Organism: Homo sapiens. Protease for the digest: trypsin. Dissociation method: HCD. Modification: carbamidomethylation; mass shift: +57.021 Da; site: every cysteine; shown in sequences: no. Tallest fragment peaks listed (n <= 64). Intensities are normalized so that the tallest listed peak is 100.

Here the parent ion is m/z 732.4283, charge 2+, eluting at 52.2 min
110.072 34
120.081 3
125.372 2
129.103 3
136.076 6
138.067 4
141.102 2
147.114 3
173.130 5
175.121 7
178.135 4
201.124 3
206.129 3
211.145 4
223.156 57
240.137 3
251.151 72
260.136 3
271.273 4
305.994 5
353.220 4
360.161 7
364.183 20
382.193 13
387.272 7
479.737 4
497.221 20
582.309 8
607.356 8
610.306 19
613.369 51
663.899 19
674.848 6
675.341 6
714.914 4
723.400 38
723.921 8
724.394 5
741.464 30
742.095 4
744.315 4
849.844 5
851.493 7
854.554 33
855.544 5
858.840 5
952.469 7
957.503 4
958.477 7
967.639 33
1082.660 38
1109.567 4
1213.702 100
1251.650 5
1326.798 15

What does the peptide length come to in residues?
Number of residues: 12.

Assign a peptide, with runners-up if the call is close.
HLMDLLKPELVR
Confidence: firm

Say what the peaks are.
1213.702 → y10+
251.151 → b2+
223.156 → a2+
613.369 → y5+
723.400 → b6+
1082.660 → y9+
110.072 → imm. H
854.554 → y7+
967.639 → y8+
741.464 → y6+
497.221 → b4+
364.183 → b3-H2O+
610.306 → b5+
663.899 → y11++
1326.798 → y11+
382.193 → b3+
723.921 → precursor-NH3++
607.356 → y10++
582.309 → a5+
360.161 → internal LMD
851.493 → b7+
175.121 → y1+
387.272 → y3+